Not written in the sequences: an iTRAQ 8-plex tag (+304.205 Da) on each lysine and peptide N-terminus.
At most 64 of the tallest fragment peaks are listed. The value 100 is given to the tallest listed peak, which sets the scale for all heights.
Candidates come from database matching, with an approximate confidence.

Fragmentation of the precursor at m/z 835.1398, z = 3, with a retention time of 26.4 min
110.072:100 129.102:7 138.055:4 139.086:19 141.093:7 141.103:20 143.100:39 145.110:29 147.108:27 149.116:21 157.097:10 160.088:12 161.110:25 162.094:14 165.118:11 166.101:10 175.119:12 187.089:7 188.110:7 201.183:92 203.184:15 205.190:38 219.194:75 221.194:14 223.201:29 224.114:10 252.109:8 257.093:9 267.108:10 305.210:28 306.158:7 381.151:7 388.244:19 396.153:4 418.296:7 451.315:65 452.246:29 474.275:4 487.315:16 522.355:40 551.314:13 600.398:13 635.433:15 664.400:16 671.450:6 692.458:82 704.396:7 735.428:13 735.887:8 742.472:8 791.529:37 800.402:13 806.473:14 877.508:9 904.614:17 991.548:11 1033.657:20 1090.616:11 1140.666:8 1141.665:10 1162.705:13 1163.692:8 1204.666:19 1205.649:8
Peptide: M[+15.9949]VLAAAGGVNHEELVGLAK, confident
Modifications: oxidation on M1
Theoretical neutral mass: 2502.4090 Da
Precursor mass error: -4.5 ppm
Share of listed intensity explained: 53%
Source protein: Mitochondrial-processing peptidase subunit beta (A0A3Q1EBC9)
Observed mass: 2502.398 Da
Order taken from the database: none
Interpreted peaks: H immonium = 110.072; int. GV-CO = 129.102; int. GV = 157.097; int. NH-CO = 224.114; int. NH = 252.109; int. HE = 267.108; intact tag = 305.210; int. NHE = 381.151; int. HEE = 396.153; y1 = 451.315; b1 = 452.246; b2-CH4SO = 487.315; y2 = 522.355; b2 = 551.314; b3-CH4SO = 600.398; y3 = 635.433; b3 = 664.400; y4 = 692.458; b4 = 735.428; b12^2 = 735.887; b5-CH4SO = 742.472; y5 = 791.529; b13^2 = 800.402; b5 = 806.473; b6 = 877.508; y6 = 904.614; b8 = 991.548; y7 = 1033.657; b9 = 1090.616; b10-CH4SO = 1140.666; b10-CH4SO 13C = 1141.665; y8 = 1162.705; b10 = 1204.666

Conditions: Organism(s): Acanthochromis polyacanthus. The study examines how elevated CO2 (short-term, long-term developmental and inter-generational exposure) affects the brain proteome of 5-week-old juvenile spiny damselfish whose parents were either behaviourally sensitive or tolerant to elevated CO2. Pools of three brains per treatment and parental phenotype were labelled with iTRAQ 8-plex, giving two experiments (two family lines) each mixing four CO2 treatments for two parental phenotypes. The sample: material: whole brain; time: juvenile, 5 weeks old; extract: protein, tryptic peptides, SCX fractionated; mixed channels: control and elevated CO2 (short-term, long-term, inter-generational) for sensitive and tolerant parental phenotypes. Proteins were cut into peptides with trypsin. Note that the instrument was Q Exactive HF.